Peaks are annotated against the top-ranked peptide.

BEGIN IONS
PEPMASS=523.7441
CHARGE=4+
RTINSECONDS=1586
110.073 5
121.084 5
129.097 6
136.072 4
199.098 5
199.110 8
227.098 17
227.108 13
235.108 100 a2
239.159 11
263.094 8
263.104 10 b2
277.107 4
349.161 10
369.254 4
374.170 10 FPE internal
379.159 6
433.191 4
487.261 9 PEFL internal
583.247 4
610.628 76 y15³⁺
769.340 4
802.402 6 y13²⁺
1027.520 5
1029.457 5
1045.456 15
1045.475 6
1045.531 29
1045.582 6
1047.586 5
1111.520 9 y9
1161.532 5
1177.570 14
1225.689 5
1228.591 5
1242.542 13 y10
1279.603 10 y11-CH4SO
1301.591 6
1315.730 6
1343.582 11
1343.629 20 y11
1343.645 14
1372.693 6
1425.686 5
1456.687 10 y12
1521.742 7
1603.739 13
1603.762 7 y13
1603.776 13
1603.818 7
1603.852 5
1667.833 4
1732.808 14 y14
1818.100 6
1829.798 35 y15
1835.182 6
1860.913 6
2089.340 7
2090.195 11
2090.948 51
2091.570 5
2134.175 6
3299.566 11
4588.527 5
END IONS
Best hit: DFPEFLTMMARKM[Oxidation]KDTD
Confidence in the match: 60%
Other contenders: DFPEFLTMM[Oxidation]ARKMKDTD, probability 25%; another sequence or form, probability 15%
Protein: Calmodulin-1 (CALM1, P0DP23); Location: 65-81; Organism: Homo sapiens; Observed mass: 2090.947 Da

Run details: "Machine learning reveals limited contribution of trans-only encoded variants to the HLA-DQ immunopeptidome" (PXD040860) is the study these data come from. The biological source of the sample is Homo sapiens. The sample: run type: fraction series; strain: IHW09013; material: HLA-homozygous B lymphoblastoid cells; medium: RPMI with 15% fetal bovine serum and sodium pyruvate; extract: HLA-DQ-bound peptides (SPVL3 antibody affinity eluate); fraction: RP-HPLC fraction 26. Peptides analyzed as is, no protease digest. The mass spectrometer was TripleTOF 5600.